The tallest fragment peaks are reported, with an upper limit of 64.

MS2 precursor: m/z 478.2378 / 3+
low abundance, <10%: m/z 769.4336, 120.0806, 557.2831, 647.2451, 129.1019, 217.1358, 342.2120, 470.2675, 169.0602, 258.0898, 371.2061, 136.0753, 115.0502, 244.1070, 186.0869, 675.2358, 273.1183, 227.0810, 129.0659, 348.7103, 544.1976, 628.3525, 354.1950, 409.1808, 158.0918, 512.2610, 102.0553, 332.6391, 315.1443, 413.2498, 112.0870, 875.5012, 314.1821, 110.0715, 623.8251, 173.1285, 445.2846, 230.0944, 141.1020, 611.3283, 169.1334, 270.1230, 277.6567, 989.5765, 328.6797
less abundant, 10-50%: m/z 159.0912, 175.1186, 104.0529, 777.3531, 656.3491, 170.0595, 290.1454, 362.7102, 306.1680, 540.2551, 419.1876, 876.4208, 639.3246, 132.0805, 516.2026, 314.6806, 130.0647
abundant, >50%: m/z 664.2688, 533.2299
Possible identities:
1. WGAK[+114.0429]VIMNEDR (99%)
Modified residues: a diglycine remnant of ubiquitin on K4
Theoretical neutral mass: 1431.6929 Da
Error: -0.9 ppm
Cleavages seen: 9 of 10
Residues whose order the peaks leave open: W1-G2
Fragment assignments: y1 = 175.1186; y2 = 290.1454; y3 = 419.1876; y4 = 533.2299; y5 = 664.2688; y5++ = 332.6391; y6 = 777.3531; y7 = 876.4208; b2 = 244.1070; b3 = 315.1443; b4 = 557.2831; b5 = 656.3491; b5++ = 328.6797; b6 = 769.4336; y1-NH3 = 158.0918; y2-NH3 = 273.1183; y4-NH3 = 516.2026; y5-NH3 = 647.2451; b4-NH3 = 540.2551; b5-NH3 = 639.3246; a5 = 628.3525; internal-GA = 129.0659; internal-AK[+114.0429] = 314.1821; internal-K[+114.0429]V = 342.2120; internal-AK[+114.0429]V = 413.2498; internal-GAK[+114.0429]V = 470.2675; imm. E = 102.0553; imm. M = 104.0529; imm. R-NH3 = 112.0870; imm. W = 159.0912

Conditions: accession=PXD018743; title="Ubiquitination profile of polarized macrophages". The sample comes from Mus musculus. Urea lysis, DTT reduction, iodoacetamide alkylation, trypsin digestion, C18 desalting, K-ε-GG antibody enrichment (PTMScan); nanoLC on 30 cm C18 column, Q Exactive Plus data-dependent top 10, positive mode. The protein sample was treated with trypsin for digestion. Fragmentation used: HCD.